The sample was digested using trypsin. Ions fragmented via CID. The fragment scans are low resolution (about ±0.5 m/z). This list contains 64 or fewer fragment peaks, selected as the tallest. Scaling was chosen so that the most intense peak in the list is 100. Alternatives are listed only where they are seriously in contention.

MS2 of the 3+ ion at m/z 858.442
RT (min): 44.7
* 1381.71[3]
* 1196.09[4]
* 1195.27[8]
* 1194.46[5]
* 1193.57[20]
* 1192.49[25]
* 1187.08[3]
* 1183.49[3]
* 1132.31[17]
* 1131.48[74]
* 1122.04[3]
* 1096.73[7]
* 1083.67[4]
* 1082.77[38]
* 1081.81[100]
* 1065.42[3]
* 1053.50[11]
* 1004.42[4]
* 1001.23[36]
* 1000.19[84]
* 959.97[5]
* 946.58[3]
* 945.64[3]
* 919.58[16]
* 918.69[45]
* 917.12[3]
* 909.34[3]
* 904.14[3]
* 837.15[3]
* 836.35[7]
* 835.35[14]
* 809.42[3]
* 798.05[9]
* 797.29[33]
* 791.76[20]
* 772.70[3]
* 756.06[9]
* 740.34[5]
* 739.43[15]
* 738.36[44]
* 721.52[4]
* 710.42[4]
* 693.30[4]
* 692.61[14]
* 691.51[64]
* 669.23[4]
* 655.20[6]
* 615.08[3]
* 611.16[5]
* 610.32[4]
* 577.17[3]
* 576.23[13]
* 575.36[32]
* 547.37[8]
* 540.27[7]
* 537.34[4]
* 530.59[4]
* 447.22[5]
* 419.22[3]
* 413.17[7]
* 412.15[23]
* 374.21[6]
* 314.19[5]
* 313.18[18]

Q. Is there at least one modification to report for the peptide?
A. Yes, it bears a heavy SILAC label on K13 and a heavy SILAC label on K23.

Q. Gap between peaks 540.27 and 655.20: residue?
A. Gap of 114.93 observed, consistent with residue mass 115.03 for aspartate (D).

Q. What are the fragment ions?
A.
540.27,y_5
655.20,y_6
1053.50,y_10
1381.71,y_13
691.51,y_13++
918.69,y_17++
1000.19,y_18++
1081.81,y_19++
1131.48,y_20++
1195.27,y_21++
797.29,y_21+++
313.18,b_3
412.15,b_4
575.36,b_5
738.36,b_6
1192.49,b_10
809.42,b_14++
959.97,b_17++
1096.73,b_20++
1122.04,y_20-H2O++
835.35,b_7-NH3
413.17,b_4 M+1
576.23,b_5 M+1
739.43,b_6 M+1
836.35,b_7-NH3 M+1
1193.57,b_10 M+1

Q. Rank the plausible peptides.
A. AIQVYYNPDQPPK(+6)PGMIDSATQK(+6)
Confidence: very high